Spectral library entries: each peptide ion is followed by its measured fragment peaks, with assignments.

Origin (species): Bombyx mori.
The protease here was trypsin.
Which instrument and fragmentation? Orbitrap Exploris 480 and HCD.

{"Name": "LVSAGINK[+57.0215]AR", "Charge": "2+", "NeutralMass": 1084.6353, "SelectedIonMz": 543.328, "msms": [[115.09, 1.1], [129.10, 14.5], [130.09, 3.5], [131.08, 6.4, "int SA-CO"], [136.08, 3.4], [141.10, 1.7], [143.12, 2.8], [147.11, 5.4], [159.08, 4.2, "int SA"], [159.11, 1.6, "int VS-CO"], [169.10, 1.6, "int VS-H2O"], [175.12, 9.6, "y1"], [185.17, 69.6, "a2"], [186.13, 2.2], [187.11, 2.8, "int VS"], [213.16, 22.3, "b2"], [216.10, 3.9, "int SAG"], [240.14, 1.5, "int VSA-H2O"], [244.17, 1.1], [246.16, 3.1, "y2"], [258.15, 1.4, "int VSA"], [272.17, 1.4], [282.18, 5.2, "b3-H2O"], [284.12, 1.1], [300.20, 5.2, "b3"], [301.19, 3.1], [311.17, 1.0], [315.17, 1.1, "int VSAG"], [325.23, 1.0], [329.19, 2.8, "int SAGI"], [358.22, 7.3, "y6++"], [379.70, 2.2], [380.20, 2.3], [380.70, 2.7], [393.74, 4.5, "y7++"], [414.74, 1.0], [428.23, 2.4], [428.73, 7.0], [429.23, 10.0], [431.28, 2.9, "y3"], [437.25, 11.4, "y8++"], [486.78, 2.4, "y9++"], [528.29, 2.3, "y4-NH3"], [545.32, 18.0, "y4"], [658.41, 7.8, "y5"], [662.34, 1.1], [682.34, 1.3], [698.40, 2.2, "y6-NH3"], [699.39, 1.9], [715.43, 31.2, "y6"], [715.59, 1.0], [758.40, 2.0], [759.40, 3.4], [760.40, 3.8], [772.40, 2.2], [786.46, 17.6, "y7"], [811.37, 1.9], [839.45, 1.9], [855.47, 3.2], [856.46, 8.4, "y8-NH3"], [858.45, 1.1], [873.50, 100.0, "y8"], [956.53, 1.2], [972.57, 5.4, "y9"]]}
ID confidence: 90%